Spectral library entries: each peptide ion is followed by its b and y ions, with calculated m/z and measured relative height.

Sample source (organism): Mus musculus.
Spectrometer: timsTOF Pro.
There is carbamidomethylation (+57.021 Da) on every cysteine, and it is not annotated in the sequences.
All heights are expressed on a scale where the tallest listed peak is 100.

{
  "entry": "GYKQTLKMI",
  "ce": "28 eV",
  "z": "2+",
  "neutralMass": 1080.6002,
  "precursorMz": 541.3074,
  "ms2": [[950.5128,65,"b8"],[861.5226,82,"y7"],[819.4723,59,"b7"],[733.4277,26,"y6"],[691.3774,12,"b6"],[605.3691,55,"y5"],[578.2933,70,"b5"],[477.2456,53,"b4"],[391.2374,100,"y3"],[349.1870,27,"b3"]]
}

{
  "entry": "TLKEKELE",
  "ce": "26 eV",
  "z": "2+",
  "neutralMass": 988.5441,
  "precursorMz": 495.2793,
  "ms2": [[888.5037,65,"y7"],[842.4982,50,"b7"],[775.4196,100,"y6"],[729.4141,29,"b6"],[647.3246,76,"y5"],[600.3715,28,"b5"],[518.2820,40,"y4"],[472.2766,42,"b4"],[343.2340,53,"b3"]]
}

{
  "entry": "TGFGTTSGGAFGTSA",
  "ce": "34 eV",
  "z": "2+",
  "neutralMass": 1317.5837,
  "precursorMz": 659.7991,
  "ms2": [[1041.4636,20,"b12"],[984.4421,76,"b11"],[956.4319,28,"y11"],[837.3737,85,"b10"],[766.3366,32,"b9"],[754.3366,8,"y9"],[709.3151,64,"b8"],[652.2937,29,"b7"],[565.2617,50,"b6"],[482.2245,75,"y5"],[464.2140,69,"b5"],[363.1663,85,"b4"],[306.1448,100,"b3"]]
}

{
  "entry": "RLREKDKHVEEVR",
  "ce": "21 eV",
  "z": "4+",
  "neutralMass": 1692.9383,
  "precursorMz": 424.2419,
  "ms2": [[798.4581,59,"b6"],[768.3999,97,"y6"],[710.8864,64,"b11++"],[631.3409,71,"y5"],[532.3096,93,"b8++"],[532.2725,57,"y4"],[448.7511,100,"y7++"],[403.2299,69,"y3"],[399.7327,100,"b6++"]]
}

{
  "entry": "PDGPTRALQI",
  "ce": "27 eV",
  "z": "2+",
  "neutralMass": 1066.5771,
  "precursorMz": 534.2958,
  "ms2": [[970.5316,56,"y9"],[936.4897,21,"b9"],[855.5047,73,"y8"],[808.4312,100,"b8"],[798.4832,23,"y7"],[701.4305,26,"y6"],[695.3471,22,"b7"],[624.3100,31,"b6"],[600.3828,22,"y5"],[468.2089,22,"b5"],[444.2816,11,"y4"]]
}

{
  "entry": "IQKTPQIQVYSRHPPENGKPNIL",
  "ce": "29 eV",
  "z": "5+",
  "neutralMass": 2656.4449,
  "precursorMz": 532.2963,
  "ms2": [[1078.5891,70,"y10"],[981.5364,19,"y9"],[981.5314,63,"y17++"],[924.9894,44,"y16++"],[884.4836,56,"y8"],[860.9601,45,"y15++"],[838.9652,47,"b14++"],[811.4259,36,"y14++"],[755.4410,10,"y7"],[729.8942,36,"y13++"],[696.4039,50,"b6"],[686.3782,67,"y12++"],[641.3981,34,"y6"],[584.3766,48,"y5"],[568.3453,17,"b5"],[539.7982,75,"y10++"],[491.2718,43,"y9++"],[471.2926,38,"b4"],[469.2769,10,"b8++"],[456.2816,100,"y4"],[442.7455,37,"y8++"],[405.2476,58,"b7++"],[359.2289,28,"y3"]]
}